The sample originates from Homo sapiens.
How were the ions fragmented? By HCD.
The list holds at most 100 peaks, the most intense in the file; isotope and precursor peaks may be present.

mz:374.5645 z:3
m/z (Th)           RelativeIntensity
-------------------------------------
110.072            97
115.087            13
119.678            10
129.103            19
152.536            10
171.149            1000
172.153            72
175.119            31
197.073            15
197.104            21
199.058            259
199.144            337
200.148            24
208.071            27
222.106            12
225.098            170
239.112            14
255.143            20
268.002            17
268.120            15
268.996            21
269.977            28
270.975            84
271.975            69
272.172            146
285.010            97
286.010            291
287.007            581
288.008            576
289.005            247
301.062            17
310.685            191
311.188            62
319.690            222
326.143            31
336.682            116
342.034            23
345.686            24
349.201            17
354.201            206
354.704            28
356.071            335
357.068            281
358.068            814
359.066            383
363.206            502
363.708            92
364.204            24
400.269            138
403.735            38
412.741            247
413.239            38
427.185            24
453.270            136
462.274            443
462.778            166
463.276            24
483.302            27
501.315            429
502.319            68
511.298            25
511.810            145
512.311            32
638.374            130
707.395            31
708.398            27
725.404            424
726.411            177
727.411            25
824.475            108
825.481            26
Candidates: {"VVVVSHTKPR": 0.99}
Mods: none
Elemental formula: C50H88N16O13
Error: -0.0 ppm
Share of listed intensity explained: 58%
Cleavages seen: 9 of 9
From protein: WD repeat domain phosphoinositide-interacting protein 1 (WIPI1, Q5MNZ9)
Organism: Homo sapiens
Residues whose order the peaks leave open: none
Peak annotations: [(110.072, "imm H"), (171.149, "a2"), (172.153, "a2 iso1"), (175.119, "y1"), (197.104, "internal SH-CO"), (199.144, "b2"), (200.148, "b2 iso1"), (225.098, "internal SH"), (239.112, "internal HT"), (255.143, "y2-NH3"), (272.172, "y2"), (310.685, "y5-H2O^2"), (311.188, "y5-H2O^2 iso1"), (319.690, "y5^2"), (354.201, "y6-H2O^2"), (354.704, "y6-H2O^2 iso1"), (363.206, "y6^2"), (363.708, "y6^2 iso1"), (400.269, "y3"), (403.735, "y7-H2O^2"), (412.741, "y7^2"), (413.239, "y7^2 iso1"), (453.270, "y8-H2O^2"), (462.274, "y8^2"), (462.778, "y8^2 iso1"), (463.276, "y8^2 iso2"), (483.302, "y4-H2O"), (501.315, "y4"), (502.319, "y4 iso1"), (511.810, "y9^2"), (512.311, "y9^2 iso1"), (638.374, "y5"), (707.395, "y6-H2O"), (708.398, "y6-H2O iso1"), (725.404, "y6"), (726.411, "y6 iso1"), (727.411, "y6 iso2"), (824.475, "y7"), (825.481, "y7 iso1")]